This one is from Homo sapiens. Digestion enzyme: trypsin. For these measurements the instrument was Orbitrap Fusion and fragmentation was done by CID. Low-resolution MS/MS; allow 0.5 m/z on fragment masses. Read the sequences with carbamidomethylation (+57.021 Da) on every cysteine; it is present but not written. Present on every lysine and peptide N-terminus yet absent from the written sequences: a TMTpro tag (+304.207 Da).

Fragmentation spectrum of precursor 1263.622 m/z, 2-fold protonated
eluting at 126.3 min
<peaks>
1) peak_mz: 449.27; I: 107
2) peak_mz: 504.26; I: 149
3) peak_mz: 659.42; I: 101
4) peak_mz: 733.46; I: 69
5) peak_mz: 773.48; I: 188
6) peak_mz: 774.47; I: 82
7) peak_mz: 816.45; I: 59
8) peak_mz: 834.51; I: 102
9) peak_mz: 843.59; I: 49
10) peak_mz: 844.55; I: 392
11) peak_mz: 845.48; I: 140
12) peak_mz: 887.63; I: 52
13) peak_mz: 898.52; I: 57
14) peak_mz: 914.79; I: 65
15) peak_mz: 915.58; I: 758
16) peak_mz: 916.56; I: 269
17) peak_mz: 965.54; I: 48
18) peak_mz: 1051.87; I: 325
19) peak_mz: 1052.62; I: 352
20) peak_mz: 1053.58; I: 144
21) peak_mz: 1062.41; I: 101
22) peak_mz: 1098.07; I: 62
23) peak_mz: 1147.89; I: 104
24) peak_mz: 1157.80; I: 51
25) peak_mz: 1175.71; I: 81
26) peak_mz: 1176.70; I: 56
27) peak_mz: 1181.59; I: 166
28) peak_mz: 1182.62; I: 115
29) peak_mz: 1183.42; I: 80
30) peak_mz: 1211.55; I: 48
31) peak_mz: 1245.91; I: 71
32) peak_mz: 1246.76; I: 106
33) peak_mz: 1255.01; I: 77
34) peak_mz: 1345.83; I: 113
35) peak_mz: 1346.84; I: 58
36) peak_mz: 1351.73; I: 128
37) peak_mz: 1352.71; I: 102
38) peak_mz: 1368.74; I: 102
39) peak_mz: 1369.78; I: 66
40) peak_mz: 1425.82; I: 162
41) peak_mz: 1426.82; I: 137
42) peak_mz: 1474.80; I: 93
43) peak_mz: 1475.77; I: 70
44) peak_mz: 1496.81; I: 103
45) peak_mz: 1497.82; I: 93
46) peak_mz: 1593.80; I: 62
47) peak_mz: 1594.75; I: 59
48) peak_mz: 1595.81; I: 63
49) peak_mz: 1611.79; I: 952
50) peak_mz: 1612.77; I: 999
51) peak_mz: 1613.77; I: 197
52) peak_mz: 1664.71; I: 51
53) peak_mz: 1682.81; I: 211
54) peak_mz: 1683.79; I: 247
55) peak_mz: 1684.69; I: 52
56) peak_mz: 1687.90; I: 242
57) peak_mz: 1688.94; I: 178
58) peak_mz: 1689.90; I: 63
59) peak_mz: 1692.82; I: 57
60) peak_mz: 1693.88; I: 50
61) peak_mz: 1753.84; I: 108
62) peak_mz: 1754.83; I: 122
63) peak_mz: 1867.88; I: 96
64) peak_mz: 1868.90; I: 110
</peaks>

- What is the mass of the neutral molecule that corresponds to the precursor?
  M = (m/z − 1.00728) × 2 = 2525.229 Da.

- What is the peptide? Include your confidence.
  GSPLNAAPYGIESMSQDTEVR
Confidence: 99%
Alternatives: nothing close

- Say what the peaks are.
  449.27: b2 | 504.26: y4 | 659.42: b4 | 773.48: b5 | 774.47: b5 iso1 | 834.51: y7 | 844.55: b6 | 845.48: b6 iso1 | 887.63: a7 | 898.52: b7-NH3 | 915.58: b7 | 916.56: b7 iso1 | 965.54: y8 | 1052.62: y9 | 1053.58: y9 iso1 | 1157.80: b9-H2O | 1175.71: b9 | 1176.70: b9 iso1 | 1181.59: y10 | 1182.62: y10 iso1 | 1345.83: b11 | 1346.84: b11 iso1 | 1351.73: y12 | 1352.71: y12 iso1 | 1474.80: b12 | 1475.77: b12 iso1 | 1496.81: y13-H2O | 1497.82: y13-H2O iso1 | 1593.80: y14-H2O | 1611.79: y14 | 1612.77: y14 iso1 | 1664.71: y15-H2O | 1682.81: y15 | 1683.79: y15 iso1 | 1692.82: b14 | 1693.88: b14 iso1 | 1753.84: y16 | 1754.83: y16 iso1 | 1867.88: y17 | 1868.90: y17 iso1